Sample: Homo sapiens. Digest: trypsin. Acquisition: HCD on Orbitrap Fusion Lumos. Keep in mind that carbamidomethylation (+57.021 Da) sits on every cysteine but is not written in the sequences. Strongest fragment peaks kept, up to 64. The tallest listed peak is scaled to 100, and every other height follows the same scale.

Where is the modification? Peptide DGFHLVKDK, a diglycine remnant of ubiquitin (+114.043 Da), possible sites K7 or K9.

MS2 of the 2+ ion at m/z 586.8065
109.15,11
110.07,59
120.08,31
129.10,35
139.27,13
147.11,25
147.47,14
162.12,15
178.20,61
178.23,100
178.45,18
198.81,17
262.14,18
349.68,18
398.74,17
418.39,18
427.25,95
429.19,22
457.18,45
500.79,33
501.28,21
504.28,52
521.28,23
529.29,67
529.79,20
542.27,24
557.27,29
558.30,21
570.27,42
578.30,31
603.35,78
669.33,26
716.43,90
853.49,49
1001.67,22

K7 carries the modification: DGFHLVK(gg)DK. y1 at 147.11 and y2 at 262.14 will fit K7 but will not fit K9.

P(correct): 0.99
Identified fragments: 110.07 -> immonium H | 120.08 -> immonium F | 129.10 -> y1-H2O | 147.11 -> y1 | 262.14 -> y2 | 427.25 -> y6++ | 429.19 -> a4 | 457.18 -> b4 | 500.79 -> y7++ | 504.28 -> y3 | 529.29 -> y8++ | 542.27 -> a5 | 570.27 -> b5 | 578.30 -> p-NH3++ | 603.35 -> y4 | 669.33 -> b6 | 716.43 -> y5 | 853.49 -> y6